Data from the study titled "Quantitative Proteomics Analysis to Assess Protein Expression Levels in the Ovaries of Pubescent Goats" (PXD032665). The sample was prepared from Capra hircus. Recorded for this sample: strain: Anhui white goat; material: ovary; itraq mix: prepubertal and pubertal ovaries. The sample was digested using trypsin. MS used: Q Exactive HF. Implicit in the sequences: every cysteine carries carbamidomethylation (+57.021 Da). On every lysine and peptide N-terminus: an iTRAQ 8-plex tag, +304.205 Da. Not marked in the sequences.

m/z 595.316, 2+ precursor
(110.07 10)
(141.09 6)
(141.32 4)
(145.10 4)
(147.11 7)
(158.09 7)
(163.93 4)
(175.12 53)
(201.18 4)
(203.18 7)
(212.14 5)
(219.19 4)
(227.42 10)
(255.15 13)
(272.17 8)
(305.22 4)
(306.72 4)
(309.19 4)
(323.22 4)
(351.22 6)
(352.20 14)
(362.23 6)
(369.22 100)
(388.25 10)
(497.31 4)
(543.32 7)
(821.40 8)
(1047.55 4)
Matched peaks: 369.22 -> y3, 175.12 -> y1, 352.20 -> y3-17, 255.15 -> y2-17, 110.07 -> immonium H, 272.17 -> y2, 821.40 -> b4, 543.32 -> b2, 158.09 -> y1-17, 351.22 -> y3-18
First choice: THYDPPR
ID confidence: 90%
Mods: only the fixed ones | Molecular formula: C46[13C]7H80N15[15N]O15 | Monoisotopic mass: 1188.6194 Da | Explained intensity: 70% | Backbone bonds with an ion: 4 of 6 | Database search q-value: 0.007 | Precursor neutral mass: 1188.617 Da